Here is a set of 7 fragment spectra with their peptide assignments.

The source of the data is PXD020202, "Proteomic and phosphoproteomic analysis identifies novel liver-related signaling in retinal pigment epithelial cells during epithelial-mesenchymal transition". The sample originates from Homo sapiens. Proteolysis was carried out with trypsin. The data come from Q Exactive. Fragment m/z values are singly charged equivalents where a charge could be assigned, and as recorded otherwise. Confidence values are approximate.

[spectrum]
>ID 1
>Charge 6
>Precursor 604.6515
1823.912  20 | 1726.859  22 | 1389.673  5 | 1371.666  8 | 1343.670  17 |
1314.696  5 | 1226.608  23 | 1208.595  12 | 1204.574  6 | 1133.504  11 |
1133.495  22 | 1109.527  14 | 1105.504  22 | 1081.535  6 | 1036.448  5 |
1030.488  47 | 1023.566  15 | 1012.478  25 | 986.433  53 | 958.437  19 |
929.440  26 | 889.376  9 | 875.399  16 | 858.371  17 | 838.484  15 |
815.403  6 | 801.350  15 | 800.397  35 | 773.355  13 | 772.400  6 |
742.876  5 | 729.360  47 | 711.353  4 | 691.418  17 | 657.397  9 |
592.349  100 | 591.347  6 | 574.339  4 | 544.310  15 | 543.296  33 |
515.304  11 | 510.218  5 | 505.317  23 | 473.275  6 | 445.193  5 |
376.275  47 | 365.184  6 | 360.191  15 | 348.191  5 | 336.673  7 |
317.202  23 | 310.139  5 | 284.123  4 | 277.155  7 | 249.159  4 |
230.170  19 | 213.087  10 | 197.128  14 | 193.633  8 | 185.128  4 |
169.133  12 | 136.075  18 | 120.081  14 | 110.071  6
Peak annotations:
| m/z | ion |
|---|---|
| 376.275 | y1 |
| 505.317 | y2 |
| 592.349 | y3 |
| 691.418 | y4 |
| 838.484 | y5 |
| 1023.566 | y7 |
| 1314.696 | y10 |
| 815.403 | y13 2+ |
| 1726.859 | y14 |
| 1823.912 | y15 |
| 317.202 | b1 |
| 543.296 | b3 |
| 729.360 | b5 |
| 800.397 | b6 |
| 929.440 | b7 |
| 1030.488 | b8 |
| 1226.608 | b10 |
| 1389.673 | b11 |
| 574.339 | y3-H2O |
| 711.353 | b5-H2O |
| 1012.478 | b8-H2O |
| 1109.527 | b9-H2O |
| 1208.595 | b10-H2O |
| 1371.666 | b11-H2O |
| 515.304 | a3 |
| 772.400 | a6 |
| 169.133 | internal PV-CO |
| 185.128 | internal LA |
| 197.128 | internal PV |
| 213.087 | internal PD |
| 249.159 | internal YL-CO |
| 277.155 | internal YL |
| 284.123 | internal PDA |
| 310.139 | internal PPD |
| 348.191 | internal YLA |
| 360.191 | internal PVY |
| 473.275 | internal PVYL |
| 510.218 | internal PPDAE |
| 544.310 | internal PVYLA |
| 657.397 | internal PVYLAL |
| 110.071 | immonium H |
| 120.081 | immonium F |
| 136.075 | immonium Y |
| 230.170 | cleaved tag |
Shortlist:
1. [+229.1629]-SPEEGAETPVYLALLPPDAEGPHGQFVSEK[+229.1629]	high

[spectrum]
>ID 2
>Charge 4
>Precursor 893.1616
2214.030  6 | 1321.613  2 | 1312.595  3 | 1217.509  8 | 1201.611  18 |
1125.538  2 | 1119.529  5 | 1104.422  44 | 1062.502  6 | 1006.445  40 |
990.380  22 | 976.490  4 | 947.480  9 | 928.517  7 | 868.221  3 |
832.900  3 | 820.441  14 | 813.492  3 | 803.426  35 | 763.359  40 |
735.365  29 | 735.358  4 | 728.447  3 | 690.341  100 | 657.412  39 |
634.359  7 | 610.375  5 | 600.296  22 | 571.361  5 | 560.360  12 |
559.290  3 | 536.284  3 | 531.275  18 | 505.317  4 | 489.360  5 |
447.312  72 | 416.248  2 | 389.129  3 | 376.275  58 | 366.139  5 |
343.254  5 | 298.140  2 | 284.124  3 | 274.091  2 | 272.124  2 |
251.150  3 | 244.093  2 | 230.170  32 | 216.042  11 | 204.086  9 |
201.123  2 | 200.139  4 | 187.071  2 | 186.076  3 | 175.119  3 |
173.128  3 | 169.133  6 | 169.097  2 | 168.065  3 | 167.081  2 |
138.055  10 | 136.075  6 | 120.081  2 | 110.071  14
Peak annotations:
| m/z | ion |
|---|---|
| 376.275 | y1 |
| 447.312 | y2 |
| 690.341 | y3 |
| 803.426 | y4 |
| 947.480 | y6 |
| 1062.502 | y7 |
| 416.248 | b1 |
| 531.275 | b2 |
| 990.380 | b5 |
| 1104.422 | b6 |
| 1217.509 | b7 |
| 832.900 | y13-NH3 2+ |
| 600.296 | b3-H3PO4 |
| 763.359 | b4-H3PO4 |
| 1006.445 | b6-H3PO4 |
| 1119.529 | b7-H3PO4 |
| 2214.030 | b18-H3PO4 |
| 173.128 | internal LS-CO |
| 187.071 | internal AD |
| 201.123 | internal LS |
| 244.093 | internal EN |
| 251.150 | internal LH |
| 272.124 | internal VDG |
| 110.071 | immonium H |
| 136.075 | immonium Y |
| 216.042 | immonium Y(ph) |
| 230.170 | cleaved tag |
Shortlist:
1. [+229.1629]-WDS[+79.9663]YENLSADGEVLHTQGPVDGSLY[+79.9663]AK[+229.1629]	high

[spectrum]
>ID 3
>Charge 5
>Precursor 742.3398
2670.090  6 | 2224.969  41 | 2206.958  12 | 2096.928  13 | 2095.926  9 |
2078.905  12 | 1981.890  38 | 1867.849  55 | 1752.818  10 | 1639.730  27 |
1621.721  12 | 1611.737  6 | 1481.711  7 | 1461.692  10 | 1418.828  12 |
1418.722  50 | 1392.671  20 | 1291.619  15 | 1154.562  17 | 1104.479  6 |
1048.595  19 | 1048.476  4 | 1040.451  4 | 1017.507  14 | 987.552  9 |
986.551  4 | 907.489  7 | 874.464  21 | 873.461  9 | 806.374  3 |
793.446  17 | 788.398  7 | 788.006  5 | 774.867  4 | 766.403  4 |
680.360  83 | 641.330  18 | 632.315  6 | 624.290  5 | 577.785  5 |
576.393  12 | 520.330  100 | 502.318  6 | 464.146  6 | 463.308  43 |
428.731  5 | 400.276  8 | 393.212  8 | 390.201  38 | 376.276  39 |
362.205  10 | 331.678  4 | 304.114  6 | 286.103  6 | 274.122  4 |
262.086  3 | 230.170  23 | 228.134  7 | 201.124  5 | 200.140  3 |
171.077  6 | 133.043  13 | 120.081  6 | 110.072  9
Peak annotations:
| m/z | ion |
|---|---|
| 376.276 | y1 |
| 463.308 | y2 |
| 520.330 | y3 |
| 680.360 | y4 |
| 793.446 | y5 |
| 907.489 | y6 |
| 390.201 | b1 |
| 641.330 | b4 |
| 788.398 | b5 |
| 1017.507 | b7 |
| 1154.562 | b8 |
| 577.785 | b8 2+ |
| 1291.619 | b9 |
| 1392.671 | b10 |
| 1639.730 | b12 |
| 1752.818 | b13 |
| 1867.849 | b14 |
| 1981.890 | b15 |
| 2095.926 | b16 |
| 1048.476 | b16 2+ |
| 2224.969 | b17 |
| 502.318 | y3-H2O |
| 331.678 | y4-H2O 2+ |
| 1461.692 | b11-H2O |
| 1621.721 | b12-H2O |
| 2078.905 | b16-NH3 |
| 2206.958 | b17-H2O |
| 1104.479 | b17-NH3 2+ |
| 2670.090 | b21-H2O |
| 362.205 | a1 |
| 1611.737 | a12 |
| 200.140 | internal IN-CO |
| 228.134 | internal IN |
| 262.086 | internal C[+57.0215]T |
| 274.122 | internal C[+57.0215]I |
| 286.103 | internal TSD-H2O |
| 304.114 | internal TSD |
| 464.146 | internal C[+57.0215]TSD |
| 110.072 | immonium H |
| 120.081 | immonium F |
| 133.043 | immonium C(cam) |
| 230.170 | cleaved tag |
| 2096.928 | b16 isotope |
Shortlist:
1. [+229.1629]-C[+57.0215]PPGFTQHHTSC[+57.0215]IDNNEC[+57.0215]TSDINLC[+57.0215]GSK[+229.1629]	high

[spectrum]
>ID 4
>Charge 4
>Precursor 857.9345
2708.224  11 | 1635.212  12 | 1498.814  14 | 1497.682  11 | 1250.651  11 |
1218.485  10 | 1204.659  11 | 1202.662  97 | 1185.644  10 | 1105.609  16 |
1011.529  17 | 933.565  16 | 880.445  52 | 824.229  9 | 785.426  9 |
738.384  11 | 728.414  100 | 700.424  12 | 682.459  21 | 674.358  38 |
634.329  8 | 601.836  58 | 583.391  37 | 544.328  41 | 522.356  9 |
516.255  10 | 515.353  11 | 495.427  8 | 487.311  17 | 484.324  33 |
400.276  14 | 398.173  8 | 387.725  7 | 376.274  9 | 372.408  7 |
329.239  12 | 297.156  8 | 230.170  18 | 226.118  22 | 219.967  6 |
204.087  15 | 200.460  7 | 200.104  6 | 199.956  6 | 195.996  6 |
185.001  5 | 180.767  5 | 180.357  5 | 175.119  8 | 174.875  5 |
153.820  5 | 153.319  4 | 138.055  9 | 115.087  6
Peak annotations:
| m/z | ion |
|---|---|
| 175.119 | y1 |
| 484.324 | y4 |
| 583.391 | y5 |
| 682.459 | y6 |
| 933.565 | y8 |
| 1105.609 | y10 |
| 1202.662 | y11 |
| 601.836 | y11 2+ |
| 1498.814 | y14 |
| 785.426 | y15 2+ |
| 329.239 | b1 |
| 400.276 | b2 |
| 487.311 | b3 |
| 544.328 | b4 |
| 728.414 | b6 |
| 1011.529 | b9 |
| 1185.644 | y11-NH3 |
| 1250.651 | b12-H3PO4 |
| 200.104 | internal AQ |
| 226.118 | internal PQ |
| 297.156 | internal QAP |
| 230.170 | cleaved tag |
Shortlist:
1. [+229.1629]-VASGPSPGEGIS[+79.9663]PQSAQAPQAPGDNHVVPVLR	fairly high
2. [+229.1629]-VASGPSPGEGISPQS[+79.9663]AQAPQAPGDNHVVPVLR	very low
Too few site-determining ions to place the modification firmly.

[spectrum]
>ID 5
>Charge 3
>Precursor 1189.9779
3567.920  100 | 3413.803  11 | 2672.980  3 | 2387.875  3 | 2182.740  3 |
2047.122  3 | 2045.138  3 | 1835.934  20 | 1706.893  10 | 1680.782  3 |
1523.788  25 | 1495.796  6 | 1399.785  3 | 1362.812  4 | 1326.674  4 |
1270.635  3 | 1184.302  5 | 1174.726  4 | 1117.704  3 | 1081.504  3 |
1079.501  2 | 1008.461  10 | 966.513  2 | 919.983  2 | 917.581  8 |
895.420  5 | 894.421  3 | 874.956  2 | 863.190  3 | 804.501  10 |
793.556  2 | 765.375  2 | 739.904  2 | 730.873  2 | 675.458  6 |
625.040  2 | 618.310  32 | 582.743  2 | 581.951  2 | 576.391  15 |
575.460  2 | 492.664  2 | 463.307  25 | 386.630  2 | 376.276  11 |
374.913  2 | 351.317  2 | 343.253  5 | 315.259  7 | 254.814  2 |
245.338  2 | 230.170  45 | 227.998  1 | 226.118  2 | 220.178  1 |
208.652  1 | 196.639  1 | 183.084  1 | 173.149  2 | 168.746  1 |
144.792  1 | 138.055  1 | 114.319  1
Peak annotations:
| m/z | ion |
|---|---|
| 376.276 | y1 |
| 463.307 | y2 |
| 576.391 | y3 |
| 675.458 | y4 |
| 804.501 | y5 |
| 917.581 | y6 |
| 1117.704 | y8 |
| 1174.726 | y9 |
| 1362.812 | y11 |
| 2045.138 | y17 |
| 343.253 | b1 |
| 618.310 | b3 |
| 765.375 | b4 |
| 894.421 | b5 |
| 1008.461 | b6 |
| 1079.501 | b7 |
| 1523.788 | b9 |
| 874.956 | b11 2+ |
| 1835.934 | b12 |
| 315.259 | a1 |
| 1495.796 | a9 |
| 1184.302 | precursor-NH3 3+ |
| 3567.920 | precursor |
| 226.118 | internal PQ |
| 230.170 | cleaved tag |
Shortlist:
1. [+229.1629]-IC[+57.0215]DFENASK[+229.1629]PQSIQESTGSIIEVLSK[+229.1629]	high

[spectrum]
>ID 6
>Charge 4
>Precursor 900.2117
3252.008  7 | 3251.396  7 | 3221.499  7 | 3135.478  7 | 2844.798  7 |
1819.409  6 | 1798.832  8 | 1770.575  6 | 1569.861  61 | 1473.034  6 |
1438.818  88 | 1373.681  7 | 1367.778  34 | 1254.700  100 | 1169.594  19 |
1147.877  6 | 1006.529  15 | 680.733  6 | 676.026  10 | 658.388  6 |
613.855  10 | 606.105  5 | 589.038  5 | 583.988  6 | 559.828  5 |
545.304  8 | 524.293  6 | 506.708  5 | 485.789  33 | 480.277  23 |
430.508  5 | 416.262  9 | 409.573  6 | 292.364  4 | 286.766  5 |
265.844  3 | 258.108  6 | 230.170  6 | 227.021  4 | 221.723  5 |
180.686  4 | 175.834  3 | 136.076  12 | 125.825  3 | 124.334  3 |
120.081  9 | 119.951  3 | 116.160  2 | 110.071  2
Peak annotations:
| m/z | ion |
|---|---|
| 416.262 | y3 |
| 545.304 | y4 |
| 658.388 | y5 |
| 1006.529 | y8 |
| 1169.594 | y9 |
| 1373.681 | y11 |
| 485.789 | b5 2+ |
| 1254.700 | b7 |
| 1367.778 | b8 |
| 1438.818 | b9 |
| 480.277 | b9 3+ |
| 1569.861 | b10 |
| 258.108 | internal EQ |
| 110.071 | immonium H |
| 120.081 | immonium F |
| 136.076 | immonium Y |
| 230.170 | cleaved tag |
Shortlist:
1. [+229.1629]-GNK[+229.1629]PDFHLAMPTEQAEGFYNSFLEQLR	fairly high

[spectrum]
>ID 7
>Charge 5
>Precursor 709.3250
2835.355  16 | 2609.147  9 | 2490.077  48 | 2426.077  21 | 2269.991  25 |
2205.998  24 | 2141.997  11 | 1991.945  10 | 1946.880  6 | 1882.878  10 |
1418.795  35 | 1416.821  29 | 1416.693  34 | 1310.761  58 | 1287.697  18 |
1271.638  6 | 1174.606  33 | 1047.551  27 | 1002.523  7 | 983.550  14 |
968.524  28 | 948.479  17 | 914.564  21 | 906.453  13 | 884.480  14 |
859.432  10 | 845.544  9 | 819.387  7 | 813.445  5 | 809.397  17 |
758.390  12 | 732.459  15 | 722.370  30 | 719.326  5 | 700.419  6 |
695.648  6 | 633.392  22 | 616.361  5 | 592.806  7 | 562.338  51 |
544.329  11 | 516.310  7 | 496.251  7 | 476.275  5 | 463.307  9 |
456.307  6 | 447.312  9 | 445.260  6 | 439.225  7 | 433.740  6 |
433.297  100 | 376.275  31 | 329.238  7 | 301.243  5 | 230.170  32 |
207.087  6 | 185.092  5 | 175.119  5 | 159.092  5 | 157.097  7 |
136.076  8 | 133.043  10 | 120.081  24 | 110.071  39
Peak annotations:
| m/z | ion |
|---|---|
| 376.275 | y1 |
| 433.297 | y2 |
| 562.338 | y3 |
| 722.370 | y4 |
| 809.397 | y5 |
| 906.453 | y6 |
| 329.238 | b1 |
| 476.275 | b2 |
| 948.479 | b6 |
| 1047.551 | b7 |
| 592.806 | b8 2+ |
| 1271.638 | b9 |
| 1946.880 | b14 |
| 2269.991 | b17 |
| 2490.077 | b19 |
| 544.329 | y3-H2O |
| 758.390 | b4-H2O |
| 813.445 | b5-CH4SO |
| 859.432 | b5-H2O |
| 884.480 | b6-CH4SO |
| 983.550 | b7-CH4SO |
| 1882.878 | b14-CH4SO |
| 2205.998 | b17-CH4SO |
| 2426.077 | b19-CH4SO |
| 301.243 | a1 |
| 157.097 | internal PS-CO |
| 185.092 | internal PS |
| 110.071 | immonium H |
| 120.081 | immonium F |
| 133.043 | immonium C(cam) |
| 136.076 | immonium Y |
| 159.092 | immonium W |
| 230.170 | cleaved tag |
Shortlist:
1. [+229.1629]-VM[+15.9949]WNTAVHSEFM[+15.9949]HDHADYGFPSC[+57.0215]EGK[+229.1629]	high